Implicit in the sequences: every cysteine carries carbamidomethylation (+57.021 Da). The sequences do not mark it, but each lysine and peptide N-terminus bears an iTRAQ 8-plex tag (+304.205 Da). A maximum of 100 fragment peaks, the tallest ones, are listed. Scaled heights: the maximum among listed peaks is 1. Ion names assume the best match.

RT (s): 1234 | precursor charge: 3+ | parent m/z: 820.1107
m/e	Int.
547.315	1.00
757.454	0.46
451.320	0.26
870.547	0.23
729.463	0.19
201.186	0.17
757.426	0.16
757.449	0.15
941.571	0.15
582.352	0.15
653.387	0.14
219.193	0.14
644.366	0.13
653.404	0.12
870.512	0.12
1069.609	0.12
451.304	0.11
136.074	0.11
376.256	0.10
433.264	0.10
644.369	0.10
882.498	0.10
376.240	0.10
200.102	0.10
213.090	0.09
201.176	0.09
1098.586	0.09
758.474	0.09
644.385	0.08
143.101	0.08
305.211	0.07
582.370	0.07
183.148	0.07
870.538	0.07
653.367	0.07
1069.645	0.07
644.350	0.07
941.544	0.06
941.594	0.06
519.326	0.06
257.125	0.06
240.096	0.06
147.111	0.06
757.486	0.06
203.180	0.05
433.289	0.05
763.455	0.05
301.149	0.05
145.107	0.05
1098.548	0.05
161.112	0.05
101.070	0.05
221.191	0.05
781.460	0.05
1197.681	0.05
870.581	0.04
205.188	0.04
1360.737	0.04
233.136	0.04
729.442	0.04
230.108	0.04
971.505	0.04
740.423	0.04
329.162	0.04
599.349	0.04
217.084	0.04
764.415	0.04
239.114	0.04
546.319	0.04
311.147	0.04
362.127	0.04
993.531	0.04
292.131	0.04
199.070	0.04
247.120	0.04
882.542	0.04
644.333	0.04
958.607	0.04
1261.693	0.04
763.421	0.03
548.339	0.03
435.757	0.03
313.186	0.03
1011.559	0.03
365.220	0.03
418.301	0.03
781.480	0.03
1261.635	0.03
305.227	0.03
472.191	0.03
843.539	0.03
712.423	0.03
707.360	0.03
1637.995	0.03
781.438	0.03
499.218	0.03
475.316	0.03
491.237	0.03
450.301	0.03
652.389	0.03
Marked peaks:
| m/z | ion |
|---|---|
| 451.320 | y1 +K |
| 582.352 | y2 +M |
| 653.404 | y3 +A |
| 781.460 | y4 +Q |
| 882.498 | y5 +T |
| 1011.559 | y6 +E |
| 1098.586 | y7 +S |
| 1261.635 | y8 +Y |
| 376.256 | b1 +A |
| 433.264 | b2 +G |
| 547.315 | b3 +N |
| 644.366 | b4 +P |
| 757.449 | b5 +I |
| 870.538 | b6 +L |
| 941.571 | b7 +A |
| 1069.645 | b8 +Q |
| 1197.681 | b9 +Q |
| 1360.737 | b10 +Y |
| 764.415 | y4-NH3 |
| 993.531 | y6-H2O |
| 740.423 | b5-NH3 |
| 519.326 | a3 |
| 301.149 | int TQA |
| 313.186 | int LAQ |
| 101.070 | Imm-Q |
| 136.074 | Imm-Y |
| 305.211 | whole tag |
Best candidate: AGNPILAQQYSETQAMK (confident)
Precursor mass error: -1.8 ppm; Bonds covered: 16 of 16; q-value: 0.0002; Measured neutral mass: 2457.310 Da

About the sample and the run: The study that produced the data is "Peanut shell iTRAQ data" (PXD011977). Derived from Arachis hypogaea. Conditions of this sample: run type: fraction series; material: shell; extract: high-pH reversed-phase peptide fraction; itraq channels: mixed treatment conditions. Proteolysis: trypsin. What were the spectra measured on? TripleTOF 5600.